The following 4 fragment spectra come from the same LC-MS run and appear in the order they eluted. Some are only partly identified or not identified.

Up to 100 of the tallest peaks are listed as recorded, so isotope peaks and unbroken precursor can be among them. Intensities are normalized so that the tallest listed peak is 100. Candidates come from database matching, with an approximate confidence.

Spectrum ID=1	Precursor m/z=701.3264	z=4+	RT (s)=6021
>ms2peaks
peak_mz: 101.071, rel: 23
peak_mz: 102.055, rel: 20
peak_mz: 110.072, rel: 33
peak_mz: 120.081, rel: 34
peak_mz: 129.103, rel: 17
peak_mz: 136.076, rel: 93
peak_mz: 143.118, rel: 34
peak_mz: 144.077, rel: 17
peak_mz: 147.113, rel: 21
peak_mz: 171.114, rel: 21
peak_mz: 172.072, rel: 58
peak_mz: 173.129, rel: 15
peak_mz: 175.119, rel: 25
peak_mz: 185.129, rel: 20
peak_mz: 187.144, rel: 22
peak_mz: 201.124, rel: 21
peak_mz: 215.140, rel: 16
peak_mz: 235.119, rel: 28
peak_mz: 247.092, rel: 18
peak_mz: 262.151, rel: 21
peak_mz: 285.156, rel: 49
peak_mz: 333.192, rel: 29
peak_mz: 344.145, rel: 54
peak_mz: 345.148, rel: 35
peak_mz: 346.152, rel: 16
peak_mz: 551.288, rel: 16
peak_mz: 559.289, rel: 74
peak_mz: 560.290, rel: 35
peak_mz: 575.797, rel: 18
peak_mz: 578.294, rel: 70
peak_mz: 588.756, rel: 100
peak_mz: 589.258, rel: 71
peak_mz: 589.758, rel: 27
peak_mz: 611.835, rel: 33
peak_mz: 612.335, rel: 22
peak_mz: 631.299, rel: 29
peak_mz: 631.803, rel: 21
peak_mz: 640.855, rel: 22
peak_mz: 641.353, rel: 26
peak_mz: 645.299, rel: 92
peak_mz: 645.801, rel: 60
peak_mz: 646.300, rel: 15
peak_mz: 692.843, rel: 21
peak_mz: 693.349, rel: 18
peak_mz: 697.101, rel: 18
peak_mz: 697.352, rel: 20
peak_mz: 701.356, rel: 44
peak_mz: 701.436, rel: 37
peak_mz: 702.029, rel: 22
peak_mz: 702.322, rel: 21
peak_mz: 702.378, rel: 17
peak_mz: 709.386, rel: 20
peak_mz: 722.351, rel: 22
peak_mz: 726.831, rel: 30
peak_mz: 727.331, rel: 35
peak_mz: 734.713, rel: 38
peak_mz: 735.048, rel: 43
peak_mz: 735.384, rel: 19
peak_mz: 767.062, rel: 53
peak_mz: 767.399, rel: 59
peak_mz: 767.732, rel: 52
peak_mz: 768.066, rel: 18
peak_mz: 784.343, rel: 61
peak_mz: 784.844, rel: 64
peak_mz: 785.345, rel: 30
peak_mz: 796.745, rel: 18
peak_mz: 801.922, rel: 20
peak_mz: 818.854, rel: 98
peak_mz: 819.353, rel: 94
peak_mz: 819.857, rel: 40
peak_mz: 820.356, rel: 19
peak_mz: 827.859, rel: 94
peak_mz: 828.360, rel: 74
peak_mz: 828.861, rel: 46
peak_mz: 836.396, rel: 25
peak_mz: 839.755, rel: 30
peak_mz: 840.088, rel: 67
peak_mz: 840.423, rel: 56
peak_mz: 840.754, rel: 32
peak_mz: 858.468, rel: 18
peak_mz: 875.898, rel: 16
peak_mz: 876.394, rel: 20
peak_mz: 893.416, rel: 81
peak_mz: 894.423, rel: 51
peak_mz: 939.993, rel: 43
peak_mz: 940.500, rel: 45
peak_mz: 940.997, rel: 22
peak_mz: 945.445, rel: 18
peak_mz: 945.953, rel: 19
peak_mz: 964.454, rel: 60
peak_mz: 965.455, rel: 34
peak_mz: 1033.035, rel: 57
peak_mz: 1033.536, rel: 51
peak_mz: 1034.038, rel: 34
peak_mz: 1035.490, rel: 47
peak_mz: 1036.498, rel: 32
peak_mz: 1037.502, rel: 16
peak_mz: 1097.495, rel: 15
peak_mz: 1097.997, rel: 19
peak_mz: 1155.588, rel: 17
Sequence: VGGAN(deam)HSHATQDLYDSIAAGNYPEWK
Confidence in the match: 0.60
Also possible: VGGANHSHATQ(deam)DLYDSIAAGNYPEWK - 0.25
Interpreted peaks, assuming the first: {"588.756": "b12²⁺", "818.854": "b16-H2O²⁺", "827.859": "b16²⁺", "819.353": "b16-H2O²⁺+i", "136.076": "Imm-Y", "645.299": "b13²⁺", "893.416": "y7", "559.289": "y4", "828.360": "b16²⁺+i", "589.258": "b12²⁺+i", "784.844": "b15²⁺+i", "784.343": "b15²⁺", "964.454": "y8", "645.801": "b13²⁺+i", "172.072": "int. GN", "894.423": "y7+i", "285.156": "b4", "1035.490": "y9", "828.861": "b16²⁺+2i", "819.857": "b16-H2O²⁺+2i", "727.331": "b14²⁺+i", "560.290": "y4+i", "965.455": "y8+i", "110.072": "Imm-H", "1036.498": "y9+i", "785.345": "b15²⁺+2i", "726.831": "b14²⁺", "333.192": "y2", "589.758": "b12²⁺+2i", "836.396": "y6", "101.071": "Imm-Q", "722.351": "y5", "147.113": "y1", "201.124": "int. SI", "102.055": "Imm-E", "876.394": "y7-NH3", "185.129": "int. IA", "820.356": "b16-H2O²⁺+3i", "129.103": "a2", "144.077": "int. GN-CO", "1037.502": "y9+2i", "646.300": "b13²⁺+2i", "173.129": "int. SI-CO"}

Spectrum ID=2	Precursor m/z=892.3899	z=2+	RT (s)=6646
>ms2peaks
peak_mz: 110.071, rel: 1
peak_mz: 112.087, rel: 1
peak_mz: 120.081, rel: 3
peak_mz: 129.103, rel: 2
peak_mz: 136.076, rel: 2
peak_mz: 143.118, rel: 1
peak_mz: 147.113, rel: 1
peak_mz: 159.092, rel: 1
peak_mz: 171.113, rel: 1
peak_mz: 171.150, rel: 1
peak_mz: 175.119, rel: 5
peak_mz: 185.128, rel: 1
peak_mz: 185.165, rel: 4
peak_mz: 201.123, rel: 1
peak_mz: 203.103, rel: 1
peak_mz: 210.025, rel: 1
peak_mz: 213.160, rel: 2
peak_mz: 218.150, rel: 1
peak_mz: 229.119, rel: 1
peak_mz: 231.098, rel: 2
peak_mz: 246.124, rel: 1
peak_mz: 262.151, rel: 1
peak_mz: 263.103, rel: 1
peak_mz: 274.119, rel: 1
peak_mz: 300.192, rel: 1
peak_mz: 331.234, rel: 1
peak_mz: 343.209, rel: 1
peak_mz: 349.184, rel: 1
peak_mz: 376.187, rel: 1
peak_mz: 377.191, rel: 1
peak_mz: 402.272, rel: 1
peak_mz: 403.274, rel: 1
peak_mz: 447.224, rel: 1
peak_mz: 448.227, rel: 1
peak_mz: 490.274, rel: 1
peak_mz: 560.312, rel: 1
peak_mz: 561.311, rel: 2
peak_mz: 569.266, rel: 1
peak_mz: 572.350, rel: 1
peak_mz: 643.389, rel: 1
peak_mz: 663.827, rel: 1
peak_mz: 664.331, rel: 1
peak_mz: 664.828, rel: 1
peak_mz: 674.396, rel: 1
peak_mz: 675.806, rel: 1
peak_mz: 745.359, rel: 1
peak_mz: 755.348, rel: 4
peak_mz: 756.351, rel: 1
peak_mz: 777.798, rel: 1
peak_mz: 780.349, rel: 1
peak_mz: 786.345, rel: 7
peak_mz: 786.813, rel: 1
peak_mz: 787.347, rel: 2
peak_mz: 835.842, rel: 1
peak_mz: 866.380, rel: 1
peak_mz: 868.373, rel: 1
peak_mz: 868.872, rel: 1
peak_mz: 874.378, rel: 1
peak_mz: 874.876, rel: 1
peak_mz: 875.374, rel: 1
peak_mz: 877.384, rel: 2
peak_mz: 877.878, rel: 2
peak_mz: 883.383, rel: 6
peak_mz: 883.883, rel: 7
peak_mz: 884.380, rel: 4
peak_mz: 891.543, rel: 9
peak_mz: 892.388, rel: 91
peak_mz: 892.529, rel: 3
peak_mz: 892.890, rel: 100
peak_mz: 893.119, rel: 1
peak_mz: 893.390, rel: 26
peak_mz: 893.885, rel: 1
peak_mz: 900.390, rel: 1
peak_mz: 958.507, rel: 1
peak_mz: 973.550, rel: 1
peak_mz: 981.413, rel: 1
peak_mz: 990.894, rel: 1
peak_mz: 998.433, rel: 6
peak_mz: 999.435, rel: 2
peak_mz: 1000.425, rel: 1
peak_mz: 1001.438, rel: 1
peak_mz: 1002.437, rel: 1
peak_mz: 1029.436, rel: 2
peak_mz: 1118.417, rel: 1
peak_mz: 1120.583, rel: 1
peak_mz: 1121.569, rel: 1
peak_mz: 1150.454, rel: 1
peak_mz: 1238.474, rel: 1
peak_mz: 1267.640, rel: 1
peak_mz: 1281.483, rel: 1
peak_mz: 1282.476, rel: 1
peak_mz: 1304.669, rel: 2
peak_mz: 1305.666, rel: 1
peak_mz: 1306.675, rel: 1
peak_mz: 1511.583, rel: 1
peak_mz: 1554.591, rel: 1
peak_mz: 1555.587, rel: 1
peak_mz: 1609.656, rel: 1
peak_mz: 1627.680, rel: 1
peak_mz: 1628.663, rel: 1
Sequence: LVSWYDNEWGYSSR and a sodium ion in place of a proton (+21.982 Da), position not fixed by the fragments
Confidence in the match: 0.90
Interpreted peaks: {"892.890": "p²⁺+i", "892.388": "p²⁺", "893.390": "p²⁺+2i", "786.345": "b6", "883.883": "p-H2O²⁺+i", "883.383": "p-H2O²⁺", "998.433": "y8", "175.119": "y1", "884.380": "p-H2O²⁺+2i", "755.348": "y6", "185.165": "a2", "999.435": "y8+i", "787.347": "b6+i", "136.076": "Imm-Y", "1029.436": "b8", "213.160": "b2", "159.092": "Imm-W", "893.885": "p²⁺+3i", "1555.587": "y12-NH3+i", "756.351": "y6+i", "1554.591": "y12-NH3", "569.266": "y5", "262.151": "y2", "112.087": "Imm-R-NH3", "866.380": "y7-H2O", "1281.483": "y10-NH3", "349.184": "y3", "981.413": "y8-NH3", "274.119": "int. SW", "1001.438": "a8", "300.192": "b3", "1282.476": "y10-NH3+i", "246.124": "int. SW-CO", "1609.656": "b13", "777.798": "y12-NH3²⁺", "1118.417": "y9-NH3", "900.390": "b7", "1002.437": "a8+i", "835.842": "y13²⁺"}

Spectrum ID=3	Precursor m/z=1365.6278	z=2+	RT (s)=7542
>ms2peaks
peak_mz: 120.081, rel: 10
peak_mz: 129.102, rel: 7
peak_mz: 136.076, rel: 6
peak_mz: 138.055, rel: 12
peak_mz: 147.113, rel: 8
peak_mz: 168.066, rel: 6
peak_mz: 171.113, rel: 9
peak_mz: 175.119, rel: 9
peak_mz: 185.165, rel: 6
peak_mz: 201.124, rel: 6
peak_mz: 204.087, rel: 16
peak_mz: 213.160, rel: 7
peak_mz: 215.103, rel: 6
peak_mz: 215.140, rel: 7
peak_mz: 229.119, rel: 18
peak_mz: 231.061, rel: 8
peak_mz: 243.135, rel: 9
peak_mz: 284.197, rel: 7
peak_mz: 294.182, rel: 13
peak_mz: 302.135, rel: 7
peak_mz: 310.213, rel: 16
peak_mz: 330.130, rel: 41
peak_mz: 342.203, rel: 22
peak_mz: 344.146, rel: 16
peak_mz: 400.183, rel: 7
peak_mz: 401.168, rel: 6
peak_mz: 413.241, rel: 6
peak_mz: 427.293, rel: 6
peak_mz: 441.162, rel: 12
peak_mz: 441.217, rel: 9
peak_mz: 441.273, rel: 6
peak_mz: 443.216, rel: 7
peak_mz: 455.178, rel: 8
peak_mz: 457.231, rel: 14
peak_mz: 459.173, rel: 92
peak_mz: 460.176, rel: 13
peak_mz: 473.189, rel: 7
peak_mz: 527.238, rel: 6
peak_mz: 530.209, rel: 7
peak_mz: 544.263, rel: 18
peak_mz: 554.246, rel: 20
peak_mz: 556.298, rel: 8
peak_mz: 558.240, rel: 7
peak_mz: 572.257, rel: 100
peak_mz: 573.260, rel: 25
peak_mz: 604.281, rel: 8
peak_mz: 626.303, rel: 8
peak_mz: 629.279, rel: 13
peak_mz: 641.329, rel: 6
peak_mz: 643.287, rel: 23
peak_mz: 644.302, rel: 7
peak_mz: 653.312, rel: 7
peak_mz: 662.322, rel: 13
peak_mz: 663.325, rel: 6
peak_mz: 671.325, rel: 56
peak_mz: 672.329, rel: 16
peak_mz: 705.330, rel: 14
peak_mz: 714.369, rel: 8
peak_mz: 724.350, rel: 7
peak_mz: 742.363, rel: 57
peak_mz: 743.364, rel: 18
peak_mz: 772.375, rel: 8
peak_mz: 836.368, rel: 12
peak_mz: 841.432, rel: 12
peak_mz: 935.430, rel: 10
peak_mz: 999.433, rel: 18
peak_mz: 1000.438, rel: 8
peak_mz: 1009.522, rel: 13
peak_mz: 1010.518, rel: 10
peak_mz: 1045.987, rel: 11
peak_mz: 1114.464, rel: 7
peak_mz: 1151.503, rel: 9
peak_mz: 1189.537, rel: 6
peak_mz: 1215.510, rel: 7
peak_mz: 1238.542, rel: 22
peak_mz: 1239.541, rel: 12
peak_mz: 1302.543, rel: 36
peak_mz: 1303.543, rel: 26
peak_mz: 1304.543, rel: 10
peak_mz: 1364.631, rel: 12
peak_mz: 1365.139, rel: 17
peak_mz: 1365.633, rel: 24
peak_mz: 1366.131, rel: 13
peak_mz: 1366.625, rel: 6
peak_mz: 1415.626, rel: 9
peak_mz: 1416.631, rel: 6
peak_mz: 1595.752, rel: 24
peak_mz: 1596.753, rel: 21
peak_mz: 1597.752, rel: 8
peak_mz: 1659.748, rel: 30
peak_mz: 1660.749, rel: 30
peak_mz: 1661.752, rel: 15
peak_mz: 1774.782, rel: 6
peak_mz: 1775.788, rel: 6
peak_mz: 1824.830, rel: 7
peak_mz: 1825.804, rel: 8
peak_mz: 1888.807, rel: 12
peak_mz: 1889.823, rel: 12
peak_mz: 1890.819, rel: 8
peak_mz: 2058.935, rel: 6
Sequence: DDVELVAVNDPFISTDYMTYM(ox)FK as its M+1 isotope
Confidence in the match: 0.98
Interpreted peaks: {"572.257": "b5", "459.173": "b4", "742.363": "b7", "671.325": "b6", "330.130": "b3", "1302.543": "y10", "1660.749": "y13+i", "1659.748": "y13", "1303.543": "y10+i", "573.260": "b5+i", "1595.752": "y13-CH4SO", "1238.542": "y10-CH4SO", "342.203": "int. VEL", "1596.753": "y13-CH4SO+i", "554.246": "b5-H2O", "743.364": "b7+i", "229.119": "int. VE", "999.433": "y7", "544.263": "a5", "344.146": "int. DVE", "672.329": "b6+i", "1661.752": "y13+2i", "705.330": "y5", "457.231": "int. DVEL", "460.176": "b4+i", "294.182": "y2", "1239.541": "y10-CH4SO+i", "1889.823": "y15+i", "836.368": "y6", "441.162": "b4-H2O", "1888.807": "y15", "841.432": "b8", "120.081": "Imm-F", "935.430": "y7-CH4SO", "1304.543": "y10+2i", "1151.503": "y9-CH4SO", "441.217": "y3", "171.113": "int. VA", "243.135": "int. EL", "1415.626": "y11", "772.375": "y6-CH4SO", "604.281": "y4", "231.061": "b2", "147.113": "y1", "1000.438": "y7+i", "1597.752": "y13-CH4SO+2i", "714.369": "a7", "1890.819": "y15+2i", "215.140": "int. EL-CO", "302.135": "a3", "1114.464": "y8", "1215.510": "y9", "724.350": "b7-H2O", "213.160": "int. LV", "1824.830": "y15-CH4SO", "284.197": "int. LVA", "129.102": "y1-H2O", "653.312": "b6-H2O", "400.183": "int. AVND", "2058.935": "y17", "136.076": "Imm-Y", "1416.631": "y11+i", "1775.788": "y14+i", "215.103": "int. DV", "1774.782": "y14", "185.165": "int. LV-CO", "441.273": "int. VELV", "641.329": "y5-CH4SO", "201.124": "int. IS", "413.241": "int. ELVA"}

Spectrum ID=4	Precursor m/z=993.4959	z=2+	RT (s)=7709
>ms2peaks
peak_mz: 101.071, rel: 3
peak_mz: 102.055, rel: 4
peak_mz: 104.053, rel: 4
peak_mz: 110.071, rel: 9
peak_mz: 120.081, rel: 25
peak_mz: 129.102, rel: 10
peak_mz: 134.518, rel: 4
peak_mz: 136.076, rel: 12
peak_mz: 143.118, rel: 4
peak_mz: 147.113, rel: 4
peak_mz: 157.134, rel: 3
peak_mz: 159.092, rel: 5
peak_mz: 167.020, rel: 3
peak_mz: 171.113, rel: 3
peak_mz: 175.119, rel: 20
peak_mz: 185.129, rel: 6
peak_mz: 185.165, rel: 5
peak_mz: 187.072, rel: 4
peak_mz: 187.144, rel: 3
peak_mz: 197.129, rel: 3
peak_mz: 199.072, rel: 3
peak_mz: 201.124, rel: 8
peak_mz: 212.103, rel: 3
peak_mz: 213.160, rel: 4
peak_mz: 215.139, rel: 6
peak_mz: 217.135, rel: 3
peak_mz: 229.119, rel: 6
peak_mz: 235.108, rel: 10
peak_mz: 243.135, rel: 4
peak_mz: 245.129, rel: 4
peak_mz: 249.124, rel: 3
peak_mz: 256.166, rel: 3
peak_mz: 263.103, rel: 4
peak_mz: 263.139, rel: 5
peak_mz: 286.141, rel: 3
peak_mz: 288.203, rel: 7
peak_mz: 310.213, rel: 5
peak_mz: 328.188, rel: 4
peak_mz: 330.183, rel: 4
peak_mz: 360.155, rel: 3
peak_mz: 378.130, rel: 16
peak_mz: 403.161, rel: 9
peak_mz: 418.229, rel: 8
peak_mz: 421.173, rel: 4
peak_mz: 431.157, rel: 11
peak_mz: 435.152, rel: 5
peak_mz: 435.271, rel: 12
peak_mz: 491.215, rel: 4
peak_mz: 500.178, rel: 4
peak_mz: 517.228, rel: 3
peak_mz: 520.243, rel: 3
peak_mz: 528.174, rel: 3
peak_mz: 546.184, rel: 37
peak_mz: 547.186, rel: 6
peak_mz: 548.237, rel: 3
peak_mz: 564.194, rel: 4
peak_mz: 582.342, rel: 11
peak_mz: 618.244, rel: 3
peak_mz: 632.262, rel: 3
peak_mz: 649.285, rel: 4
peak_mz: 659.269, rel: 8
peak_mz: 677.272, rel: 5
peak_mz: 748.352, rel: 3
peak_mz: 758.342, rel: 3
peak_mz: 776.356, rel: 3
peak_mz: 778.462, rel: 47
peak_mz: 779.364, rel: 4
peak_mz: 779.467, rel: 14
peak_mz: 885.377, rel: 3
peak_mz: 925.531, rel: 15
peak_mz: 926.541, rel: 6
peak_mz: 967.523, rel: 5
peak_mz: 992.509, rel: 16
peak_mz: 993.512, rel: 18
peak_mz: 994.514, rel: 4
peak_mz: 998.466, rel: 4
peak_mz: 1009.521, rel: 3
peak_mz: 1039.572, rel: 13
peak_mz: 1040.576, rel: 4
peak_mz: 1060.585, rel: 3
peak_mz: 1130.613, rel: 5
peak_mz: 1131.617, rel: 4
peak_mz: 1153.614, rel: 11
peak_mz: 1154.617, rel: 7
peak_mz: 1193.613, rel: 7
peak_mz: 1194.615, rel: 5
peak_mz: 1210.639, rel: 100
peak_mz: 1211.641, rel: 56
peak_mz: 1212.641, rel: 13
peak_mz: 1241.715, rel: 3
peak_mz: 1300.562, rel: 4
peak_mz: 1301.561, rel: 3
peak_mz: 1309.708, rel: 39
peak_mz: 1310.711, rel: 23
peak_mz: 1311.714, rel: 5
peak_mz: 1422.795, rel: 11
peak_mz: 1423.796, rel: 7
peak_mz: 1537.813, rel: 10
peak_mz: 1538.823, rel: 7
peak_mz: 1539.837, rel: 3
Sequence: EGN(deam)FDLVGNNFPVFFIR
Confidence in the match: 0.98
Interpreted peaks: {"1210.639": "y10", "1211.641": "y10+i", "778.462": "y6", "1309.708": "y11", "546.184": "b5-H2O", "120.081": "Imm-F", "1310.711": "y11+i", "175.119": "y1", "378.130": "int. N(deam)FD", "925.531": "y7", "779.467": "y6+i", "1039.572": "y8", "1212.641": "y10+2i", "435.271": "y3", "431.157": "b4-H2O", "1153.614": "y9", "1422.795": "y12", "582.342": "y4", "1537.813": "y13", "235.108": "int. N(deam)F-CO", "659.269": "b6-H2O", "201.124": "int. DL-CO", "1423.796": "y12+i", "1193.613": "y10-NH3", "1154.617": "y9+i", "288.203": "y2", "1538.823": "y13+i", "547.186": "b5-H2O+i", "229.119": "int. DL", "926.541": "y7+i", "435.152": "int. GN(deam)FD", "677.272": "b6", "1194.615": "y10-NH3+i", "185.165": "int. LV-CO", "1311.714": "y11+2i", "649.285": "a6", "1040.576": "y8+i", "213.160": "int. LV", "187.072": "b2", "263.103": "int. N(deam)F", "328.188": "int. DLV", "245.129": "int. FP", "491.215": "int. N(deam)FDL", "564.194": "b5", "102.055": "a1", "197.129": "int. PV", "758.342": "b7-H2O", "1539.837": "y13+2i", "217.135": "int. FP-CO"}

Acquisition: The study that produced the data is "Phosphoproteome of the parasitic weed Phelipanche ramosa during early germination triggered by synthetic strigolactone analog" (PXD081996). The study examines protein phosphorylation changes in conditioned seeds of the root parasitic weed branched broomrape during early germination induced by the synthetic strigolactone analog rac-GR24. Conditioned seeds were treated with GR24 or water for 30 min and 6 h, and peptides before and after phosphopeptide enrichment were profiled. Only one run is deposited here. Sample details: organism: Phelipanche ramosa; material: seeds. The enzyme used for digestion was trypsin. Fragmentation was carried out by HCD, with Orbitrap Exploris 240 as the instrument.